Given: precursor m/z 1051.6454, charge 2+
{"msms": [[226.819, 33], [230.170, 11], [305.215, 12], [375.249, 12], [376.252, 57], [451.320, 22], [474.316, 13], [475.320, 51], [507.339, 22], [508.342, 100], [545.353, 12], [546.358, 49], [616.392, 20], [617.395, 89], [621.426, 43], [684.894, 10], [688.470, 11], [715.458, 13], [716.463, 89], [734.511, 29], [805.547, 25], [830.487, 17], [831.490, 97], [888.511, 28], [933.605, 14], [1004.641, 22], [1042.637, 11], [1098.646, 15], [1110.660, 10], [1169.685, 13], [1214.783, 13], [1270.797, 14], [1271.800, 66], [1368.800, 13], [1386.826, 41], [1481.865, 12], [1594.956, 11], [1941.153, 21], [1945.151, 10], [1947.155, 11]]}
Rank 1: [+304.2071]-AVAAVN[+0.9840]GPIAQALIGK[+304.2071]
Confidence: tentative
Alternatives: [+304.2071]-AVAAVN[+0.9840]GPIAQAILGK[+304.2071] (tentative)
The I/L forms fit the peaks equally well.
Peak identities (best match): 305.215 tag ion | 376.252 b1 | 451.320 y1 | 475.320 b2 | 508.342 y2 | 546.358 b3 | 617.395 b4 | 621.426 y3 | 688.470 a5 | 716.463 b5 | 734.511 y4 | 805.547 y5 | 831.490 b6 | 888.511 b7 | 933.605 y6 | 1004.641 y7 | 1042.637 prec-H2O(2+) | 1098.646 b9 | 1169.685 b10 | 1214.783 y9 | 1271.800 y10 | 1386.826 y11 | 1481.865 b13 | 1594.956 b14

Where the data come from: For digestion, trypsin was used. Instrument: Orbitrap Fusion Lumos.